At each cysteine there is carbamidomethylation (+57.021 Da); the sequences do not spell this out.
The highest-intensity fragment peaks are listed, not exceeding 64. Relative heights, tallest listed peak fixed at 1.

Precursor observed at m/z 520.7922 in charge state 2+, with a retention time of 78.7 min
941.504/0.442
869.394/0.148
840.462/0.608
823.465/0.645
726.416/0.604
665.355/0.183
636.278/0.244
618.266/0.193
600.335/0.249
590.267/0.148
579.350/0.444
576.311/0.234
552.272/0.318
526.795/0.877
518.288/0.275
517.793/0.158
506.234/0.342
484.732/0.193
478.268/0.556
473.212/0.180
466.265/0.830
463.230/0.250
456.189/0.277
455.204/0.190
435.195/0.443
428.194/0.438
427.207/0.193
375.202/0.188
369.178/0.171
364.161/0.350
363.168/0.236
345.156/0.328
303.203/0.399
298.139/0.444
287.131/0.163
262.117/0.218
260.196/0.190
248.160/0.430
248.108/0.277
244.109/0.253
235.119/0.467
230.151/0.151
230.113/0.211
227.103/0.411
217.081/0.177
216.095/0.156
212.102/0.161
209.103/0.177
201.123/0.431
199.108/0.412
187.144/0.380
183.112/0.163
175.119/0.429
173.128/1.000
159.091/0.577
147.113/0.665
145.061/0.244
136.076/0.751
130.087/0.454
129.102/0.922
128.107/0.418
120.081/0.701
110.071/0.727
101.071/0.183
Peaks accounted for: 147.11: y1 +K, 303.20: y3 +GV, 466.27: y4 +Y, 579.35: y5 +I, 726.42: y6 +F, 840.46: y7 +N, 941.50: y8 +T, 201.12: b2 +VT, 129.10: y1-H2O, 130.09: y1-NH3, 183.11: b2-H2O, 298.14: b3-NH3, 173.13: a2, 345.16: internal TNF-H2O, 363.17: internal TNF, 375.20: internal NFI, 120.08: imm F, 136.08: imm Y
ID: VTNFIYGVK
Confidence: confident, 99%
Calculated mass: 1039.5702 Da; Observed mass: 1039.570 Da; Order taken from the database: G7-V8

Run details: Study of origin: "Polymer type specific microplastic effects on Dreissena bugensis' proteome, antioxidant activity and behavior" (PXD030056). The sample is from Dreissena rostriformis bugensis. Recorded for this sample: material: digestive gland. Enzyme used for proteolysis: trypsin. The data come from Q Exactive HF-X.